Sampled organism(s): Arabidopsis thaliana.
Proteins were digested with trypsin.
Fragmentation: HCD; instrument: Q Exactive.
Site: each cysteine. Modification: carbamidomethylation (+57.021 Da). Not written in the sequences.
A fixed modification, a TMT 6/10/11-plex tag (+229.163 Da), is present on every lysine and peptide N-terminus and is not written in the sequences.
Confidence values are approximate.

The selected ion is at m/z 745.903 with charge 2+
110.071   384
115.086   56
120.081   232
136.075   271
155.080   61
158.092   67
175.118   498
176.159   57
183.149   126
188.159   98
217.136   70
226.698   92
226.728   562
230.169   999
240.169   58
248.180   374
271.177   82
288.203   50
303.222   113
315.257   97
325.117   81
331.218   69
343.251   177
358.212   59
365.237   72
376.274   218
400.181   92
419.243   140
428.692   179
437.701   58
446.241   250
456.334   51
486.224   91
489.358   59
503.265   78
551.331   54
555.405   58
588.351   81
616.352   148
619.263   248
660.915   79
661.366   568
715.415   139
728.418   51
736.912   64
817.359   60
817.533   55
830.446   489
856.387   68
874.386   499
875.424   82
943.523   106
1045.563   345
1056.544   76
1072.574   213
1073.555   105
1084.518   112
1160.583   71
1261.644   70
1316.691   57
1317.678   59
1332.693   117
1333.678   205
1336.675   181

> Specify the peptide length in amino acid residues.
A total of 11 residues.

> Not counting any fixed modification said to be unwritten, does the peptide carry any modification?
No, none.

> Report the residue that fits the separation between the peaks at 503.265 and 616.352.
Gap of 113.087 observed, consistent with residue mass 113.084 for leucine or isoleucine (L/I).

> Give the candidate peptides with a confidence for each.
TDGLVDLEMLR
Probability correct: 99%
Alternative assignments: -

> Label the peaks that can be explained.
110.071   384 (?)
115.086   56 (?)
120.081   232 (?)
136.075   271 (?)
155.080   61 (?)
158.092   67 (y1-NH3)
175.118   498 (y1)
176.159   57 (?)
183.149   126 (?)
188.159   98 (?)
217.136   70 (?)
226.698   92 (?)
226.728   562 (?)
230.169   999 (intact tag)
240.169   58 (?)
248.180   374 (?)
271.177   82 (y2-NH3)
288.203   50 (y2)
303.222   113 (a1)
315.257   97 (?)
325.117   81 (?)
331.218   69 (b1)
343.251   177 (?)
358.212   59 (?)
365.237   72 (?)
376.274   218 (?)
400.181   92 (?)
419.243   140 (y3)
428.692   179 (?)
437.701   58 (?)
446.241   250 (b2)
456.334   51 (?)
486.224   91 (?)
489.358   59 (?)
503.265   78 (b3)
551.331   54 (?)
555.405   58 (?)
588.351   81 (a4)
616.352   148 (b4)
619.263   248 (?)
660.915   79 (?)
661.366   568 (y5)
715.415   139 (b5)
728.418   51 (?)
736.912   64 (p-H2O(2+))
817.359   60 (?)
817.533   55 (?)
830.446   489 (b6)
856.387   68 (?)
874.386   499 (?)
875.424   82 (?)
943.523   106 (b7)
1045.563   345 (y9)
1056.544   76 (?)
1072.574   213 (b8)
1073.555   105 (?)
1084.518   112 (?)
1160.583   71 (y10)
1261.644   70 (?)
1316.691   57 (b10)
1317.678   59 (b10 13C)
1332.693   117 (?)
1333.678   205 (?)
1336.675   181 (?)

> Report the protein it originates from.
Cysteine desulfurase, mitochondrial (NIFS1, O49543), residues 176 to 186 (not unique: other genes encoding it, 2).